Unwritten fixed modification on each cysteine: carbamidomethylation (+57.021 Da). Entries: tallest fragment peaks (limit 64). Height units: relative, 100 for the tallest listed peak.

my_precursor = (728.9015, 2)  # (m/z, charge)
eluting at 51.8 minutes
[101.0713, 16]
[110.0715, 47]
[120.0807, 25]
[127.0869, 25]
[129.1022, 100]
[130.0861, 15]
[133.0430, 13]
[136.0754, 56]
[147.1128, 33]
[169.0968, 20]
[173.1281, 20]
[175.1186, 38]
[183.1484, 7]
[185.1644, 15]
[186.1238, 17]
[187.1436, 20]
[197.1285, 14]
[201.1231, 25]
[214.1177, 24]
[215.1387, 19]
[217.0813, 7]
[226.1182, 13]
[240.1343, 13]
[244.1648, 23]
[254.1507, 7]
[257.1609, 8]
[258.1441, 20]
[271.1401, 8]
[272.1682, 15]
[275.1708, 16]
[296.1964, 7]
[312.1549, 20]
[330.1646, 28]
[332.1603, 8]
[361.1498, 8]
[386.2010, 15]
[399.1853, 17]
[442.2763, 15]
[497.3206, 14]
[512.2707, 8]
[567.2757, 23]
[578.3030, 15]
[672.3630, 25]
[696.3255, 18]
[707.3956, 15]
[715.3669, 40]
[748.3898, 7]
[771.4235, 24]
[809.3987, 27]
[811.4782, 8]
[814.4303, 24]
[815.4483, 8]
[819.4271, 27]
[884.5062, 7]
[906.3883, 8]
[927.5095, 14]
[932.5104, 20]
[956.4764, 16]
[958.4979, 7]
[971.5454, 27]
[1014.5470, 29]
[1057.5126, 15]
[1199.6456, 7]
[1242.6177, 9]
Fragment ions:
  175.1186 y1
  578.3030 y4
  715.3669 y5
  814.4303 y6
  927.5095 y7
  1014.5470 y8
  672.3630 y11++
  215.1387 b2
  330.1646 b3
  197.1285 b2-H2O
  312.1549 b3-H2O
  512.2707 b5-H2O
  187.1436 a2
  110.0715 imm. H
Assignment: ITDLSIVHMK[Carbamyl]TR, 90%
Modifications: carbamylation on K10 | Molecular formula: C62H109N19O19S | Theoretical neutral mass: 1455.7868 Da | Matched intensity: 28% | Bond coverage: 9 of 11 | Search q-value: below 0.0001 | From protein: VWFA domain-containing protein (DPMN_143807, A0A9D4JKC9) | Taxon: Dreissena polymorpha | Observed mass: 1455.788 Da | Order not fixed by the main ion series: M9-T11

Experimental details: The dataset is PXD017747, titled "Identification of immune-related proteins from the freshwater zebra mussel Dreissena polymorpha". The sample was taken from Dreissena polymorpha. Proteolysis: trypsin. Instrument used: Q Exactive HF.